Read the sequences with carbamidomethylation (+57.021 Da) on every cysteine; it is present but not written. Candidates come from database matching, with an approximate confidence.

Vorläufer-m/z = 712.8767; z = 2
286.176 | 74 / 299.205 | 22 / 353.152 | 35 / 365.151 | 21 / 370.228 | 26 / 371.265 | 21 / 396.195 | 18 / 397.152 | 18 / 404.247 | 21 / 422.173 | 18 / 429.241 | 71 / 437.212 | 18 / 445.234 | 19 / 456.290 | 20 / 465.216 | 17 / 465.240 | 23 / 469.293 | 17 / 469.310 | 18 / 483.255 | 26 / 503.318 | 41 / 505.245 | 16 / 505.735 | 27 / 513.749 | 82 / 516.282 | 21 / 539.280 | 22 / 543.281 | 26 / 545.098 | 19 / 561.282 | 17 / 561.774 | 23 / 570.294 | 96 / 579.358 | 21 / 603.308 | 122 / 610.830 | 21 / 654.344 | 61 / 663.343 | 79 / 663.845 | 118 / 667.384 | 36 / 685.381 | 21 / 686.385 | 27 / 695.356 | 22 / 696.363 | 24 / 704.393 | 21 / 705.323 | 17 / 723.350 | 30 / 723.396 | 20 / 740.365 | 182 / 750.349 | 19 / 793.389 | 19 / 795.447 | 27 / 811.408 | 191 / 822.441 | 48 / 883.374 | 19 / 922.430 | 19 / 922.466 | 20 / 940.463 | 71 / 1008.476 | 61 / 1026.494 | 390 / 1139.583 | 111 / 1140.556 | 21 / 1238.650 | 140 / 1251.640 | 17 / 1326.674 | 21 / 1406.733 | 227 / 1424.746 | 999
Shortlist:
1) VSVLSQAHSSGPQK (0.99)
PTMs: none
Elemental formula: C60H101N19O21
Calculated monoisotopic mass: 1423.7419 Da
Precursor error: -2.2 ppm
Backbone bonds with an ion: 9 of 13
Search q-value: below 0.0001
Precursor neutral mass: 1423.739 Da
Order not shown by the fragments: S5-Q6, G11-K14
Fragment assignments: 1424.746 -> p, 1026.494 -> y10, 811.408 -> y8, 740.365 -> y7, 1238.650 -> y12, 603.308 -> y6, 663.845 -> y13++ 13C, 1139.583 -> y11, 570.294 -> y11++, 513.749 -> y10++, 663.343 -> y13++, 286.176 -> b3, 429.241 -> y4, 654.344 -> y13-H2O++, 1008.476 -> y10-H2O, 822.441 -> b8, 667.384 -> b7-H2O, 723.350 -> y7-NH3, 561.774 -> y11-NH3++, 610.830 -> y12-H2O++, 685.381 -> b7, 516.282 -> y5, 922.430 -> y9-NH3, 793.389 -> y8-H2O, 561.282 -> y11-H2O++, 505.245 -> y10-NH3++

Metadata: Cleavage enzyme: trypsin. The instrument was timsTOF Pro.